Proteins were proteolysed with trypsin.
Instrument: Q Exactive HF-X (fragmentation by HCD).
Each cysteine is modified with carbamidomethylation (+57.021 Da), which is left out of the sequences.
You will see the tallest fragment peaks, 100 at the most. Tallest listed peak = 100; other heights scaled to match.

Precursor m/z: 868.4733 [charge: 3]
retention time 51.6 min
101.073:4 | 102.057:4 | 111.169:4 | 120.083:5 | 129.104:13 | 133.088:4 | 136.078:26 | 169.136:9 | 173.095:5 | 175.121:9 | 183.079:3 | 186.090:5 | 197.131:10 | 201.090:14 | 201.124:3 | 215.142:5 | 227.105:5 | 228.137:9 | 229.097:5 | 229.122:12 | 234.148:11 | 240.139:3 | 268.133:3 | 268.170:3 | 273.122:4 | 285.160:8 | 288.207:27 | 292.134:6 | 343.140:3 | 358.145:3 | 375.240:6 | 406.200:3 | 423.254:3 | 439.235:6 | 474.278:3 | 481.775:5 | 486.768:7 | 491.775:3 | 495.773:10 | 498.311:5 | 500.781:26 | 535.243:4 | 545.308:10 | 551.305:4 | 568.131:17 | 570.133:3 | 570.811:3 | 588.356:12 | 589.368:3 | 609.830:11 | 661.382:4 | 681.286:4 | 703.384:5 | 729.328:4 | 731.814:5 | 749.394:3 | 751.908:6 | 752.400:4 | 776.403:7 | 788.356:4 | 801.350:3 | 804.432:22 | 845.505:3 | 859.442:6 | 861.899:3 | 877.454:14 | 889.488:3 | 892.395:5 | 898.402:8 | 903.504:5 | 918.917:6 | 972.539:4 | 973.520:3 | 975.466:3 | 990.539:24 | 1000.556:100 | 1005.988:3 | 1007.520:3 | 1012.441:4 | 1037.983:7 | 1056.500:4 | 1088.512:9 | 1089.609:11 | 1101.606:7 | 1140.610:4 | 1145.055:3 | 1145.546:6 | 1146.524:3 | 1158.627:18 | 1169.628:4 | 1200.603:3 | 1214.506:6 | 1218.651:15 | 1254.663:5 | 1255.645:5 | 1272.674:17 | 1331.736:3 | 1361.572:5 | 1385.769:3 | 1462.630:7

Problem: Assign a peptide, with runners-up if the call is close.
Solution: AGLKQYDTIVEINGTPVTDNVSLR [99%]

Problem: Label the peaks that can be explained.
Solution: 101.073 -> a2+, 102.057 -> E immonium, 136.078 -> Y immonium, 169.136 -> PV-CO internal, 175.121 -> y1+, 197.131 -> PV internal, 201.124 -> VT internal, 215.142 -> TI internal, 228.137 -> IN internal, 229.122 -> VE internal, 273.122 -> NGT internal, 285.160 -> ING internal, 288.207 -> y2+, 292.134 -> QY internal, 375.240 -> y3+, 439.235 -> b8++, 486.768 -> b9-H2O++, 491.775 -> y9-H2O++, 495.773 -> b9++, 498.311 -> b5+, 500.781 -> y9++, 545.308 -> b10++, 551.305 -> y10++, 570.811 -> y11-H2O++, 588.356 -> y5+, 609.830 -> b11++, 661.382 -> b6+, 703.384 -> y6+, 749.394 -> y14-NH3++, 751.908 -> b14++, 776.403 -> b7+, 804.432 -> y7+, 859.442 -> b8-H2O+, 877.454 -> b8+, 903.504 -> y8+, 973.520 -> b9-NH3+, 990.539 -> b9+, 1000.556 -> y9+, 1089.609 -> b10+, 1101.606 -> y10+, 1140.610 -> y11-H2O+, 1158.627 -> y11+, 1218.651 -> b11+, 1254.663 -> y12-H2O+, 1255.645 -> y12-NH3+, 1272.674 -> y12+, 1331.736 -> b12+, 1385.769 -> y13+